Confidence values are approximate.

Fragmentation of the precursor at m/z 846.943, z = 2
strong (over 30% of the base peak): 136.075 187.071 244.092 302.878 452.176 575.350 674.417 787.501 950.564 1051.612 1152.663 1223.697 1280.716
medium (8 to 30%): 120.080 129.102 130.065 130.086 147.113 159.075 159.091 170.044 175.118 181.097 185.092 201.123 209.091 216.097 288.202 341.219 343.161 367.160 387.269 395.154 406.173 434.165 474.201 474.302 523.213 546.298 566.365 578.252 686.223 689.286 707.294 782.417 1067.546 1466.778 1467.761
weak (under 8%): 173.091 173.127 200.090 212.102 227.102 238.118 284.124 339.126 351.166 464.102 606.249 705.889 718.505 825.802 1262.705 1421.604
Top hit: EPGEGATTYLVTSVLR (very strong)
Mods: none; Calculated monoisotopic mass: 1691.8730 Da; Backbone bonds with an ion: 15 of 15; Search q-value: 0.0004; Residues whose order the peaks leave open: none
Fragment annotation: y10 = 1152.663; int(GEG) = 244.092; y8 = 950.564; y9 = 1051.612; y12 = 1280.716; y7 = 787.501; int(GE) = 187.071; b5-H2O = 452.176; y5 = 575.350; imm Y = 136.075; y6 = 674.417; y11 = 1223.697; b2-H2O = 209.091; b6-H2O = 523.213; y14 = 1466.778; y1 = 175.118; b4-H2O = 395.154; y15++ = 782.417; int(VT) = 201.123; y3 = 387.269; y4 = 474.302; y2 = 288.202; int(GE-CO) = 159.075; int(VT-CO) = 173.127; b2 = 227.102; y12-H2O = 1262.705; int(AT) = 173.091; b3 = 284.124

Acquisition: The sample material stems from Mus musculus. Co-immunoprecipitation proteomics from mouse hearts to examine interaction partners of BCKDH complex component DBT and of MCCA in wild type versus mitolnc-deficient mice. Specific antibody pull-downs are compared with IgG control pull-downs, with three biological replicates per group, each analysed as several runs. Sample conditions: genotype: wild type; treatment: IgG control pull-down. The peptides come from proteins digested with trypsin. MS2 spectra: HCD, acquired on Q Exactive.